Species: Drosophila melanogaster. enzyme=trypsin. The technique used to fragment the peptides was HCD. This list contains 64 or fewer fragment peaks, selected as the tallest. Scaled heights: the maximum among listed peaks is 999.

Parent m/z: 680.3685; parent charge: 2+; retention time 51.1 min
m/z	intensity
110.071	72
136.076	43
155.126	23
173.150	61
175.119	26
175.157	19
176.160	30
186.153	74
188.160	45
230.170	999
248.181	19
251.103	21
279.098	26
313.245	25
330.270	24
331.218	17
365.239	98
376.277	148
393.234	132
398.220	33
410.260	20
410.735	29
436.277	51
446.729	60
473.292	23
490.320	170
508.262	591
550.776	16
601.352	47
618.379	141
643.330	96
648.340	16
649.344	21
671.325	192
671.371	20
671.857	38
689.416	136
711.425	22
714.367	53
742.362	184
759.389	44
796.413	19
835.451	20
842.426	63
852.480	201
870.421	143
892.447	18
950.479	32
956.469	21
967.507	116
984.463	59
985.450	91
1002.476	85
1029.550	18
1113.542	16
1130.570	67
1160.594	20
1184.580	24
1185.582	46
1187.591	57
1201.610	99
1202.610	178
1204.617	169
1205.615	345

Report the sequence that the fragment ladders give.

The precursor m/z of 680.3685 at charge 2+ translates to a neutral mass of 1358.722 Da.

y ions: C-terminus first, starting mass water plus a proton (19.018):
y1 376.277: +357.259 = K(+229.16)
y2 490.320: +114.043 = N
y3 618.379: +128.059 = Q
y4 689.416: +71.037 = A
y5 852.480: +163.064 = Y
y6 967.507: +115.027 = D
MH+ - last y ion: 392.22 = Y with the terminal +229.16

Here is the b series, read from the N-terminus and starting from a proton (1.007):
b1 393.234: +392.227 = Y with the terminal +229.16
b2 508.262: +115.028 = D
b3 671.325: +163.063 = Y
b4 742.362: +71.037 = A
b5 870.421: +128.059 = Q
b6 984.463: +114.042 = N
Last b ion to MH+ minus water: 357.26 = K(+229.16)

Assigned peptide (tmt)-YDYAQNK(tmt), theoretical mass 1358.724 Da.

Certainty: confident
Interpreted peaks: 376.277 [y_1], 490.320 [y_2], 618.379 [y_3], 689.416 [y_4], 852.480 [y_5], 967.507 [y_6], 393.234 [b_1], 508.262 [b_2], 671.325 [b_3], 742.362 [b_4], 870.421 [b_5], 984.463 [b_6], 473.292 [y_2-NH3], 601.352 [y_3-NH3], 835.451 [y_5-NH3], 950.479 [y_6-NH3], 365.239 [a_1], 643.330 [a_3], 714.367 [a_4], 842.426 [a_5], 956.469 [a_6], 671.371 [prec-H2O 2+], 671.857 [prec-NH3 2+], 251.103 [int. DY-CO], 279.098 [int. DY], 136.076 [imm Y], 230.170 [whole tag]